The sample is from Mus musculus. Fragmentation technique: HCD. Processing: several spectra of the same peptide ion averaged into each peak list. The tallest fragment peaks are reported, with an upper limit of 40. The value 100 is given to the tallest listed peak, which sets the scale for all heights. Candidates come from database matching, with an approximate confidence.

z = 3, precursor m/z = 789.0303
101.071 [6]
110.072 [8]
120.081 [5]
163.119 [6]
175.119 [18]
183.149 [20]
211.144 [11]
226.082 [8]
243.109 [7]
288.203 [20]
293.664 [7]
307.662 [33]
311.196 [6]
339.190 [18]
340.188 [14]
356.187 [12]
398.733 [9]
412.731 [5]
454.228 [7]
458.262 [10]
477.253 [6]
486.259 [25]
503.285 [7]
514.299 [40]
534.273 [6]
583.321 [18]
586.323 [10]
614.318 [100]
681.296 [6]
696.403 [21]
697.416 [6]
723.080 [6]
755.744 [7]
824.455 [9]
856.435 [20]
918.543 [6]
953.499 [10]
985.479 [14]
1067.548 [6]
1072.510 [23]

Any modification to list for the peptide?
Yes, the peptide bears an iTRAQ 4-plex tag on the N-terminus, carbamidomethylation on C12 and phosphorylation on S14.

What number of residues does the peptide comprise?
It has 18 residues.

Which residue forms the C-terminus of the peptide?
Arginine, symbol R.

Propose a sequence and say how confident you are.
- [iTRAQ4plex]-GHFQPLENQSEC[Carbamidomethyl]LS[Phospho]PELR - 0.99

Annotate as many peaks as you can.
- 101.071: Imm-Q
- 110.072: Imm-H
- 120.081: Imm-F
- 175.119: y1
- 183.149: int. PL-CO
- 211.144: int. PL
- 243.109: int. NQ
- 288.203: y2
- 307.662: b4^2
- 311.196: a2
- 339.190: b2
- 340.188: int. PLE
- 356.187: b5^2
- 412.731: b6^2
- 454.228: int. PLEN
- 458.262: a3
- 477.253: b7^2
- 486.259: b3
- 514.299: y4
- 534.273: b8^2
- 583.321: y5-H3PO4
- 586.323: a4
- 614.318: b4
- 681.296: y5
- 696.403: y6-H3PO4
- 697.416: y6-H3PO4 isotope
- 824.455: b6
- 856.435: y7-H3PO4
- 953.499: b7
- 985.479: y8-H3PO4
- 1067.548: b8
- 1072.510: y9-H3PO4

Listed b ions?
b2, b3, b4, b5, b6, b7 and b8.